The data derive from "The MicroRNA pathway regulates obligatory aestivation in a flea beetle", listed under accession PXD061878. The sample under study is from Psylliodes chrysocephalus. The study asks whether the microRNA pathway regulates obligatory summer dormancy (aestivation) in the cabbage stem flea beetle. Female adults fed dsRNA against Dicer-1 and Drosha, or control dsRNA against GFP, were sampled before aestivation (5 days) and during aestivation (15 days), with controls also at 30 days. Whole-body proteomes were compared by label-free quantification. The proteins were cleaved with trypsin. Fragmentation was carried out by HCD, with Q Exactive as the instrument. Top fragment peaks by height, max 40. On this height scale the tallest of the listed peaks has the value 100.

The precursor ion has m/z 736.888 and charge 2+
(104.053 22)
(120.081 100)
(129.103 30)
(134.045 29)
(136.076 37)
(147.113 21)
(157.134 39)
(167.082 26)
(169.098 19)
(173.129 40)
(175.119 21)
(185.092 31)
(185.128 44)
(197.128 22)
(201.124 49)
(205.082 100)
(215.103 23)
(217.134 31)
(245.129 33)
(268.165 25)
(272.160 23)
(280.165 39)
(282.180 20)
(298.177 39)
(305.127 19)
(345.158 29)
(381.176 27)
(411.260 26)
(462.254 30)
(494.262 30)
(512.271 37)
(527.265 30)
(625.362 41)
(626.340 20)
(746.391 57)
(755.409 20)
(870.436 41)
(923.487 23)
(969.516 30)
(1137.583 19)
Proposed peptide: VDPSIIGGMVVSIAD
Assignment confidence: confident
Theoretical neutral mass: 1471.7592 Da
Share of listed intensity explained: 40%
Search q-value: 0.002
Source protein: Oligomycin sensitivity conferral protein (PSYICH_LOCUS4849, A0A9P0CPJ2)
Peptide ends: one end was not made by the enzyme
Order not fixed by the main ion series: V1-D2, P3-I5, G7-M9, V11-I13
What each peak is:
(104.053 22) = M immonium
(120.081 100) = unknown
(129.103 30) = unknown
(134.045 29) = y1
(136.076 37) = unknown
(147.113 21) = unknown
(157.134 39) = unknown
(167.082 26) = unknown
(169.098 19) = unknown
(173.129 40) = unknown
(175.119 21) = unknown
(185.092 31) = unknown
(185.128 44) = unknown
(197.128 22) = unknown
(201.124 49) = unknown
(205.082 100) = y2
(215.103 23) = b2
(217.134 31) = unknown
(245.129 33) = unknown
(268.165 25) = unknown
(272.160 23) = internal SIA
(280.165 39) = internal PSI-H2O
(282.180 20) = unknown
(298.177 39) = internal PSI
(305.127 19) = unknown
(345.158 29) = internal GGMV
(381.176 27) = b4-H2O
(411.260 26) = internal PSII
(462.254 30) = unknown
(494.262 30) = b5-H2O
(512.271 37) = b5
(527.265 30) = unknown
(625.362 41) = b6
(626.340 20) = unknown
(746.391 57) = unknown
(755.409 20) = unknown
(870.436 41) = b9
(923.487 23) = unknown
(969.516 30) = b10
(1137.583 19) = unknown